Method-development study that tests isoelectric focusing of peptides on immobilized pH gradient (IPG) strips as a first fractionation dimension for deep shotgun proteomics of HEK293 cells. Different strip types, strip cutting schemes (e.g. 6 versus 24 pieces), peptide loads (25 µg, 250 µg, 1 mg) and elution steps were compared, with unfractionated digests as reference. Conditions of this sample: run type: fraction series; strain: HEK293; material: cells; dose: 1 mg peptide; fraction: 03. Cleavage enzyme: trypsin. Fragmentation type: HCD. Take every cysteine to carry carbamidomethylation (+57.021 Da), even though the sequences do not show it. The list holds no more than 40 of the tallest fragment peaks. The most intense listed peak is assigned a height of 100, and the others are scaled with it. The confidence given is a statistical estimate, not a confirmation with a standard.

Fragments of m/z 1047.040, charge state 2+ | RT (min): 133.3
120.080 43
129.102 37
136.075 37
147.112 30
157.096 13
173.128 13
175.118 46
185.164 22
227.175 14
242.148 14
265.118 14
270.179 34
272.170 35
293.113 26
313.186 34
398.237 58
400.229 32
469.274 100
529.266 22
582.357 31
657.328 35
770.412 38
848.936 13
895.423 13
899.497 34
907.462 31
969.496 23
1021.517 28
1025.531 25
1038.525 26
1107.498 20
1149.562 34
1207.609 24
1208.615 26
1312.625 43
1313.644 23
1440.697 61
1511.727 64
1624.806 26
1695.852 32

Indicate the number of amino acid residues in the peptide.
Peptide length = 17 residues.

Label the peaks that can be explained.
175.118 -> y1 +R, 272.170 -> y2 +P, 400.229 -> y3 +Q, 529.266 -> y4 +E, 657.328 -> y5 +Q, 770.412 -> y6 +L, 907.462 -> y7 +H, 1021.517 -> y8 +N, 1149.562 -> y9 +Q, 1312.625 -> y10 +Y, 1440.697 -> y11 +Q, 1511.727 -> y12 +A, 1624.806 -> y13 +L, 1695.852 -> y14 +A, 157.096 -> b1 +[Carbamyl]-L, 270.179 -> b2 +L, 398.237 -> b3 +Q, 469.274 -> b4 +A, 582.357 -> b5 +L, 129.102 -> a1, 1038.525 -> parent-NH3++, 242.148 -> int(LQ), 313.186 -> int(LQA), 136.075 -> Y immonium

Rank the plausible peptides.
- [Carbamyl]-LLQALAQYQNHLQEQPR (confidence 0.99)

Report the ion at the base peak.
m/z 469.274 is labelled b4, which refers to the first 4 residues (LLQA), charge 1+.

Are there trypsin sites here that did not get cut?
No.